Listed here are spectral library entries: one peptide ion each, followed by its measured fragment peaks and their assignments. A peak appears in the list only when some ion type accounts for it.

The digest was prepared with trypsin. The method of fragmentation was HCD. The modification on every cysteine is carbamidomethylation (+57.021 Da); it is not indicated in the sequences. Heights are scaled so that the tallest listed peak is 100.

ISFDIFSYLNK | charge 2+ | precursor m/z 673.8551
201.125: 100 [b2]
771.411: 93 [y6]
624.341: 70 [y5]
350.135: 55 [internal SFD]
999.518: 52 [y8]
261.157: 51 [y2]
173.129: 48 [a2]
1233.620: 41 [y10]
463.221: 35 [b4]
1146.584: 34 [y9]
374.241: 31 [y3]
263.103: 27 [internal FD]
Probability: 99%